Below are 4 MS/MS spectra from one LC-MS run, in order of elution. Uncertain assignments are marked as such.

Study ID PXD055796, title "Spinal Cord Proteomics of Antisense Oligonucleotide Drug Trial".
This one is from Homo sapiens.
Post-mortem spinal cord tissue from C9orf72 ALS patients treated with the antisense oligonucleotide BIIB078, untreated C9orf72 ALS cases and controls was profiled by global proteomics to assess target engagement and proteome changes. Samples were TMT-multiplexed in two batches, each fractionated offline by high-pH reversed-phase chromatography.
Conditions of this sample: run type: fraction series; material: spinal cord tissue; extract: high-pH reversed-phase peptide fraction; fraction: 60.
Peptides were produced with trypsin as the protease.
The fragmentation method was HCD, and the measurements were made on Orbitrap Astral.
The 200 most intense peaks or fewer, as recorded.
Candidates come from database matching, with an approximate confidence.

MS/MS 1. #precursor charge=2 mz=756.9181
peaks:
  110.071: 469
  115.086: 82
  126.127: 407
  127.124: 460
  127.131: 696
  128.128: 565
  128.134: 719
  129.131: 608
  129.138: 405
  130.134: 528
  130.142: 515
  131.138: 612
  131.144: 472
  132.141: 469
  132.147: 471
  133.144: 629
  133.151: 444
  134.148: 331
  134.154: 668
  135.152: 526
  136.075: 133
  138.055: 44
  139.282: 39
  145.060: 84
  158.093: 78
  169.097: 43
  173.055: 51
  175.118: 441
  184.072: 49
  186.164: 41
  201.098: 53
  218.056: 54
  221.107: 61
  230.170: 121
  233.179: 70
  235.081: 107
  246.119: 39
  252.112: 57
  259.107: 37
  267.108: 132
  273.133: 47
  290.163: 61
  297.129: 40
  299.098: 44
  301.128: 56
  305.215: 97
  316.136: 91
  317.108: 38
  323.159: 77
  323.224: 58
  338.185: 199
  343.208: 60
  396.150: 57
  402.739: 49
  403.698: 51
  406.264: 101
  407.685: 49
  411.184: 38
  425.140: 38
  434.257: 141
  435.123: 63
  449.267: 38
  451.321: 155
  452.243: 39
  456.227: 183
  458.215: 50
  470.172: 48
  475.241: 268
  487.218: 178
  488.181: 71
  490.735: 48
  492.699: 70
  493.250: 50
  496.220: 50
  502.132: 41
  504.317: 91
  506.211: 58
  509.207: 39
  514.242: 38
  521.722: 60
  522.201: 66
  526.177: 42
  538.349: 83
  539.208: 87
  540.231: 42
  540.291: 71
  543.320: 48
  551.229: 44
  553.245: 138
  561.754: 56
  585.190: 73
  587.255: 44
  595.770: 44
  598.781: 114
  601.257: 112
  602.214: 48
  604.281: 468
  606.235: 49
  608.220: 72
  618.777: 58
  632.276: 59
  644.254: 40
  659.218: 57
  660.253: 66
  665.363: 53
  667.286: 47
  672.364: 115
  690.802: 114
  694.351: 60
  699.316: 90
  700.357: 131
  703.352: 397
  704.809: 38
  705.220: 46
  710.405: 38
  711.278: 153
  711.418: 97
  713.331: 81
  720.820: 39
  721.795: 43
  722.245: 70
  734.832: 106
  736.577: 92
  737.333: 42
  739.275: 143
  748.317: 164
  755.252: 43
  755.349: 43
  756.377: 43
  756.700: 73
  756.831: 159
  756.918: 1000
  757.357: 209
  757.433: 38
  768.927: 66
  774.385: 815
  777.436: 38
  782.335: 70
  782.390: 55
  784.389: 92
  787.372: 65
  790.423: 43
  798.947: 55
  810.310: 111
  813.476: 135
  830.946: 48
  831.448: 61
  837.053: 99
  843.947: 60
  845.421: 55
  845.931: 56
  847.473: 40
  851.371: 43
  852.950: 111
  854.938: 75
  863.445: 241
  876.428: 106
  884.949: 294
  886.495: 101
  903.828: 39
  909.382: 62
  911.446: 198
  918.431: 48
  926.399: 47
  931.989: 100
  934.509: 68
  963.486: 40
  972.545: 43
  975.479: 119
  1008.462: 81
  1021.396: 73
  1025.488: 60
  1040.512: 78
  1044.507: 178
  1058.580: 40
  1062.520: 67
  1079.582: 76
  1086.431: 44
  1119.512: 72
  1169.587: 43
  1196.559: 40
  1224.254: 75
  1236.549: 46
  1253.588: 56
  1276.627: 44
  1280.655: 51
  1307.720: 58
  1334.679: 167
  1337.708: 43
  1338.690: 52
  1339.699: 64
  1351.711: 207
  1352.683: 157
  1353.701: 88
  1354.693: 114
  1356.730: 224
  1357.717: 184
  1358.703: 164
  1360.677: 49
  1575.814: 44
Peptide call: [+304.2071]-EHEFQSK[+304.2071] (confidence 0.65)
Precursor neutral mass: 1511.822 Da
Assignments:
y1 451.321
y2 538.349
y4 813.476
y6 1079.582
y6++ 540.291
b1 434.257
b3 700.357
b5 975.479
b6 1062.520
b6-H2O 1044.507
a1 406.264
a2 543.320
a3 672.364
p++ 756.918
imm H 110.071
cleaved tag 305.215
reporter 126.127
reporter 127.124
reporter 127.131
reporter 128.128
reporter 128.134
reporter 129.131
reporter 129.138
reporter 130.134
reporter 130.142
reporter 131.138
reporter 131.144
reporter 132.141
reporter 132.147
reporter 133.144
reporter 133.151
reporter 134.148
reporter 134.154
reporter 135.152

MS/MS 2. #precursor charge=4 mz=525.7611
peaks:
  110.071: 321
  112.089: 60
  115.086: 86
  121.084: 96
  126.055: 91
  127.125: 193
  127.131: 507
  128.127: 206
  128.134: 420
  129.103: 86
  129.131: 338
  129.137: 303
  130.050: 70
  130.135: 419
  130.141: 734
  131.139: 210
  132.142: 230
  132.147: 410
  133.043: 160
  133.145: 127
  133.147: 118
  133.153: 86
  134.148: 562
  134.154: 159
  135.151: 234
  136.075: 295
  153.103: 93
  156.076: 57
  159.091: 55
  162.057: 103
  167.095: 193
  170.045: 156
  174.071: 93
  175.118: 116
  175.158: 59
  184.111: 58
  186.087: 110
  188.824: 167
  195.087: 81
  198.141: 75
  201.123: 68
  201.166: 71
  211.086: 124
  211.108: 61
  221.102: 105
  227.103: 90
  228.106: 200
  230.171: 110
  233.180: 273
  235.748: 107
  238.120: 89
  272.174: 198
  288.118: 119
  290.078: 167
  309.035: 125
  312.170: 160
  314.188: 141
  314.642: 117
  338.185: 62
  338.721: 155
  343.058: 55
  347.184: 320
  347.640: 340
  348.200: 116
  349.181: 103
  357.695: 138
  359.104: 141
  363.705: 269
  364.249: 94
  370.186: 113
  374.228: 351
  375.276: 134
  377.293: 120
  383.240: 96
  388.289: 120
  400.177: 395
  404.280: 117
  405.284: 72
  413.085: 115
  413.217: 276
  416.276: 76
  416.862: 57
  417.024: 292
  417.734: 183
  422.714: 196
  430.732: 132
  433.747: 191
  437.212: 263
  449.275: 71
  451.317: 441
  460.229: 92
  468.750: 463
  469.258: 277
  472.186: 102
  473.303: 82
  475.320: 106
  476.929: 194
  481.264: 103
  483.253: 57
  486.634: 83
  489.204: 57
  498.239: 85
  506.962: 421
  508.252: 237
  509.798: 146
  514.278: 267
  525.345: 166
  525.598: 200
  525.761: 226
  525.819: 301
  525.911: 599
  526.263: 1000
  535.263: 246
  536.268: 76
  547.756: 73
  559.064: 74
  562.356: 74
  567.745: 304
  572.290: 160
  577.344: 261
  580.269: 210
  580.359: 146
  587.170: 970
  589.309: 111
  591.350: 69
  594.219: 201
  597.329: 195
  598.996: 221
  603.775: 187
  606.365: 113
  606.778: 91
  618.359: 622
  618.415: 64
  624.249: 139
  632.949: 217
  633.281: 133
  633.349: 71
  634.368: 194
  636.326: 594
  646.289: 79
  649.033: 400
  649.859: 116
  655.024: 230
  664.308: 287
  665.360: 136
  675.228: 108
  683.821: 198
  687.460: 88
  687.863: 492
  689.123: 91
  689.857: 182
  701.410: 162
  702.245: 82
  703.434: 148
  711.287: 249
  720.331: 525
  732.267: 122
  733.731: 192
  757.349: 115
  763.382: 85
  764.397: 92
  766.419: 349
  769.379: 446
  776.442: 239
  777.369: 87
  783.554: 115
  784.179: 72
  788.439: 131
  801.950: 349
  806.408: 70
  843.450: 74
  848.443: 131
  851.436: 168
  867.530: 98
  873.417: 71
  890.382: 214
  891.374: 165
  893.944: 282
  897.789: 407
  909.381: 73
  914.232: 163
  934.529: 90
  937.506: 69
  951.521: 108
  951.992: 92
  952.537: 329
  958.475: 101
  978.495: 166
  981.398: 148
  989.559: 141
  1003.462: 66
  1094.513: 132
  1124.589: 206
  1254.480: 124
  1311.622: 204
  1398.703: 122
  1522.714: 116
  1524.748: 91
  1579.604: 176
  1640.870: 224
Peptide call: [+304.2071]-VC[+57.0215]EALEHGHVEWSSR (confidence 0.90)
Formula: C84[13C]7H139N25[15N]2O28S | Precursor error: -1.2 ppm | Share of listed intensity explained: 21% | Cleavages seen: 9 of 14 | Precursor neutral mass: 2099.015 Da
Assignments:
y1 175.118
y3 349.181
y4 535.263
y5 664.308
y6 763.382
y9 1094.513
y9++ 547.756
b1 404.280
b4 764.397
b7++ 572.290
y5-H2O 646.289
y10-NH3++ 603.775
a3 665.360
p++++ 525.761
imm H 110.071
imm C(cam) 133.043
imm W 159.091
reporter 127.125
reporter 127.131
reporter 128.127
reporter 128.134
reporter 129.131
reporter 129.137
reporter 130.135
reporter 130.141
reporter 131.139
reporter 132.142
reporter 132.147
reporter 133.145
reporter 133.147
reporter 133.153
reporter 134.148
reporter 134.154
reporter 135.151
y4 13C 536.268

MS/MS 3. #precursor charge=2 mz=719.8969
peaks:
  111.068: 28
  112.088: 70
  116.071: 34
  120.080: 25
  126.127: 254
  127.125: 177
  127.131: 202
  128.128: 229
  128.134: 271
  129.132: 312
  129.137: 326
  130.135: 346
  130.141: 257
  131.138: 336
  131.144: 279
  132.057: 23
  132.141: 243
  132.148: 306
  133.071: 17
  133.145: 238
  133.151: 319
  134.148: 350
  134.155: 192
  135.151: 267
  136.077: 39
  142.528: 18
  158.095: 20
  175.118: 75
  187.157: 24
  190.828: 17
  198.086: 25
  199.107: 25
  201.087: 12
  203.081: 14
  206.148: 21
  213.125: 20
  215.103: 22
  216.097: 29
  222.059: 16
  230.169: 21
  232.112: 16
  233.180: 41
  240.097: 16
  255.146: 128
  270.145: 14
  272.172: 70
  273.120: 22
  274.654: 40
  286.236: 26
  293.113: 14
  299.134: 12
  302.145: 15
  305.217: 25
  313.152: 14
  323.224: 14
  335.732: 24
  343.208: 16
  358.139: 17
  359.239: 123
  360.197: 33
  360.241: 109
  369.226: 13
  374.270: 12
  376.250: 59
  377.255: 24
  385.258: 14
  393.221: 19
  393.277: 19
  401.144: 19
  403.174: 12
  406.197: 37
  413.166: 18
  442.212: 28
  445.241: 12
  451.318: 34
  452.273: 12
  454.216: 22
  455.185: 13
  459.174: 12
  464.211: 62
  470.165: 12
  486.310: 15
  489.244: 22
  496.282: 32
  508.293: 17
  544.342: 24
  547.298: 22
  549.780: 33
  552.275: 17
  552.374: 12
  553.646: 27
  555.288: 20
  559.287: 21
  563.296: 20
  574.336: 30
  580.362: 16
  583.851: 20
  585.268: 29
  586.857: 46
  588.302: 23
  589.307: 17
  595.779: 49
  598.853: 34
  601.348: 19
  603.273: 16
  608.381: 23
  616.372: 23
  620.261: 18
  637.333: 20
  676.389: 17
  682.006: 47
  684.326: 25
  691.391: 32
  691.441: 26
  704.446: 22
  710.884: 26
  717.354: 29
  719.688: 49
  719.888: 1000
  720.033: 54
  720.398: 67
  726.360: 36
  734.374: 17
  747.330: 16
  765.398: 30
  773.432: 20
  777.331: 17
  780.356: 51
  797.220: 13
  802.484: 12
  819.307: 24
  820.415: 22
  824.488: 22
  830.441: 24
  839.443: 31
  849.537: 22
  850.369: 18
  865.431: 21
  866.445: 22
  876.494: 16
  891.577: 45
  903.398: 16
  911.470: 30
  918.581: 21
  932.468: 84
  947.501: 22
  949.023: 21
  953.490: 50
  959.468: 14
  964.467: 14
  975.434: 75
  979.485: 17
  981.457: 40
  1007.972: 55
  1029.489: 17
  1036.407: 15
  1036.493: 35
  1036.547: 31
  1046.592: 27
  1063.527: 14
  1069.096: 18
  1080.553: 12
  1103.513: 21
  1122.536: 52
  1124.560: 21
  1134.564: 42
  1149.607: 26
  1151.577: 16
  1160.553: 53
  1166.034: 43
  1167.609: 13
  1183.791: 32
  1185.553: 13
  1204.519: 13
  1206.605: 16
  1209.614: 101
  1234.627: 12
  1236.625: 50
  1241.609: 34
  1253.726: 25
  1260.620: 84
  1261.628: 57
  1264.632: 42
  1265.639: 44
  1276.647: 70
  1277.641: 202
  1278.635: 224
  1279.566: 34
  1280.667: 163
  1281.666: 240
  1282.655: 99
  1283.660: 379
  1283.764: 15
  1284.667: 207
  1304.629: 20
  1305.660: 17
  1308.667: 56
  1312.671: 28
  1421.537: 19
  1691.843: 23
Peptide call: [+304.2071]-EEYINTLPR (confidence 0.90)
Formula: C58[13C]7H104N14[15N]2O20 | Precursor error: +0.3 ppm | Share of listed intensity explained: 44% | Cleavages seen: 7 of 8 | Precursor neutral mass: 1437.779 Da
Assignments:
y1 175.118
y2 272.172
y3 385.258
y4 486.310
y7 876.494
b2 563.296
b3 726.360
b4 839.443
b5 953.490
b7 1167.609
y2-NH3 255.146
b7-H2O 1149.607
p-H2O++ 710.884
imm R-NH3 112.088
imm Y 136.077
reporter 126.127
reporter 127.125
reporter 127.131
reporter 128.128
reporter 128.134
reporter 129.132
reporter 129.137
reporter 130.135
reporter 130.141
reporter 131.138
reporter 131.144
reporter 132.141
reporter 132.148
reporter 133.145
reporter 133.151
reporter 134.148
reporter 134.155
reporter 135.151

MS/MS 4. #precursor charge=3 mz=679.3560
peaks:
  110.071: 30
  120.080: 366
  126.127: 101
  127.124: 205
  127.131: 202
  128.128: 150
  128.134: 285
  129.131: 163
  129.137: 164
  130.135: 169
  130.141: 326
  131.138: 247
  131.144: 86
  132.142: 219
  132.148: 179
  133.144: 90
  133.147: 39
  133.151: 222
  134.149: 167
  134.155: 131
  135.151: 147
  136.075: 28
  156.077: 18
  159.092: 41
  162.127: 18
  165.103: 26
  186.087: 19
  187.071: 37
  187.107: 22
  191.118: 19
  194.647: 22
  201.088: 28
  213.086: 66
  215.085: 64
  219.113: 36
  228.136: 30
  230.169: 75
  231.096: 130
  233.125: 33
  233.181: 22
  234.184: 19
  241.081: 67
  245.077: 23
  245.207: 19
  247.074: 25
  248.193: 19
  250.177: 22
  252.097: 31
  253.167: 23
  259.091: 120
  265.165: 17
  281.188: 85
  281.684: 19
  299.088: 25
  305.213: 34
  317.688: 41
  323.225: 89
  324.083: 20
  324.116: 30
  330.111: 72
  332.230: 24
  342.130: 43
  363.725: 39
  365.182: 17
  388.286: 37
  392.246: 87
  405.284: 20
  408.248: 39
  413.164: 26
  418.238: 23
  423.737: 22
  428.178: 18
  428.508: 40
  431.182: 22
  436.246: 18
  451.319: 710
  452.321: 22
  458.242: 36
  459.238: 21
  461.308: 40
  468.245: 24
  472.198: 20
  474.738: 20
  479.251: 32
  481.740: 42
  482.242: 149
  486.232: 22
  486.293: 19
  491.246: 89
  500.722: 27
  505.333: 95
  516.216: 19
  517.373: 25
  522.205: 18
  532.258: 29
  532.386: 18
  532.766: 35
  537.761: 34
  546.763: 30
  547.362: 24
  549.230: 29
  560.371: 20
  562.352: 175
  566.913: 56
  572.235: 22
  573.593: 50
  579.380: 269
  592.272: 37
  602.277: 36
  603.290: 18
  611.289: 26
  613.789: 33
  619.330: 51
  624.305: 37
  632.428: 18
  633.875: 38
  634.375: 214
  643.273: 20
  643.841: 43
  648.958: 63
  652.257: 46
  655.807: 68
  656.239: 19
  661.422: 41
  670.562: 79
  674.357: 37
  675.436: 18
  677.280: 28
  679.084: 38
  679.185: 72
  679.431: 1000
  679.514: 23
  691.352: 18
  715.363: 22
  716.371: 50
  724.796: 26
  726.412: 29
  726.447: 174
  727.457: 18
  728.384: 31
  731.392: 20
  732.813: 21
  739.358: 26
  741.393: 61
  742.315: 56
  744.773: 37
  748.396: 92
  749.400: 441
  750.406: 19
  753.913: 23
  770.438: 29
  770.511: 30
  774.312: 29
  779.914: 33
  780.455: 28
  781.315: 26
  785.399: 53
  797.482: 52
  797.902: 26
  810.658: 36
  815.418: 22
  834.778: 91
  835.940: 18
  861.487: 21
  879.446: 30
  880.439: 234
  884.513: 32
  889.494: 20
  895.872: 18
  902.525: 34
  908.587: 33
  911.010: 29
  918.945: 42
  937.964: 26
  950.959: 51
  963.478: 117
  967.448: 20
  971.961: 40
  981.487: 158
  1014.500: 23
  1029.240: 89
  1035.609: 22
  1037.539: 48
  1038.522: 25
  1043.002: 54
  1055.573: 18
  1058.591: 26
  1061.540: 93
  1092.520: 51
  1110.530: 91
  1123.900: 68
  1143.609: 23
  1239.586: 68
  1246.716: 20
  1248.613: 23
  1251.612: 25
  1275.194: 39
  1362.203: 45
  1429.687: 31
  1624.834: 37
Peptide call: [+304.2071]-SIEDMTEEAFQK[+304.2071] (confidence 0.99)
Formula: C76[13C]14H144N16[15N]4O30S | Precursor error: +1.6 ppm | Share of listed intensity explained: 54% | Cleavages seen: 11 of 11 | Precursor neutral mass: 2035.046 Da
Assignments:
y1 451.319
y2 579.380
y3 726.447
y3++ 363.725
y4 797.482
y6 1055.573
b1 392.246
b2 505.333
b3 634.375
b4 749.400
b5 880.439
b6 981.487
b7 1110.530
b8 1239.586
y2-NH3 562.352
y4-NH3 780.455
b4-H2O 731.392
b6-H2O 963.478
b7-H2O 1092.520
int AF-CO 191.118
int EA 201.088
int TE-H2O 213.086
int AF 219.113
int TE 231.096
int EE-H2O 241.081
int ED 245.077
int DM 247.074
int EE 259.091
imm F 120.080
cleaved tag 305.213
reporter 126.127
reporter 127.124
reporter 127.131
reporter 128.128
reporter 128.134
reporter 129.131
reporter 129.137
reporter 130.135
reporter 130.141
reporter 131.138
reporter 131.144
reporter 132.142
reporter 132.148
reporter 133.144
reporter 133.147
reporter 133.151
reporter 134.149
reporter 134.155
reporter 135.151
y1 13C 452.321
b4 13C 750.406